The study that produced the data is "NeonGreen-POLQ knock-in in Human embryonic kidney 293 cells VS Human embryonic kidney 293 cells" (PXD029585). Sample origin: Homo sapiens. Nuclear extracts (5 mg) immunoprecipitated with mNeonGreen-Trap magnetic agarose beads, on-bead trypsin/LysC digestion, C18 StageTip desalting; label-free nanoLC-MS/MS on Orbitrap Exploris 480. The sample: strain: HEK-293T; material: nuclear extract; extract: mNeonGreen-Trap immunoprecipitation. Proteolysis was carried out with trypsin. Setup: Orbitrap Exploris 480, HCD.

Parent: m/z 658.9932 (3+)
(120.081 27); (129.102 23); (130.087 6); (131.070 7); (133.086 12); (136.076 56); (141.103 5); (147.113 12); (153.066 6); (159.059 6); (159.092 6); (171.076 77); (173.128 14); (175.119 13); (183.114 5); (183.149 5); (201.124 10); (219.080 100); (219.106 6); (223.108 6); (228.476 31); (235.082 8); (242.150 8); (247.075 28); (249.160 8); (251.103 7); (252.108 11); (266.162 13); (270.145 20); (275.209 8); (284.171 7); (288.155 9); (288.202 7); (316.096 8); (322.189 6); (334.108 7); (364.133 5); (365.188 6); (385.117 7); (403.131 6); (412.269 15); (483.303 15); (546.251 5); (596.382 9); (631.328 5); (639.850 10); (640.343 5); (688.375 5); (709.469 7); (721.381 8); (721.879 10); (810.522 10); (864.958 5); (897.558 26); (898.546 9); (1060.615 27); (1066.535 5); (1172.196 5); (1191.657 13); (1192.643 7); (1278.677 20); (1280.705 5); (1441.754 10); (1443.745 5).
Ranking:
1) DMSSIYSMYSTLLAHKK (0.99)
PTMs: none
Calculated monoisotopic mass: 1973.9591 Da
Intensity explained: 62%
Bond coverage: 14 of 16
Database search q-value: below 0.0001
Stretches of unproven order: D1-M2, S4-I5
Fragment matches:
- 129.102: y1-H2O
- 130.087: y1-NH3
- 136.076: Imm-Y
- 147.113: y1
- 173.128: int. SI-CO
- 183.114: int. SI-H2O
- 201.124: int. SI
- 219.080: a2
- 223.108: int. YS-CO
- 247.075: b2
- 251.103: int. YS
- 266.162: int. HK
- 270.145: int. SSI-H2O
- 275.209: y2
- 288.155: int. SSI
- 316.096: b3-H2O
- 322.189: int. LAH
- 334.108: b3
- 403.131: b4-H2O
- 412.269: y3
- 483.303: y4
- 596.382: y5
- 631.328: y11-NH3²⁺
- 639.850: y11²⁺
- 709.469: y6
- 721.381: y12²⁺
- 721.879: y12²⁺ isotope
- 810.522: y7
- 864.958: y15²⁺
- 897.558: y8
- 1060.615: y9
- 1191.657: y10
- 1278.677: y11
- 1441.754: y12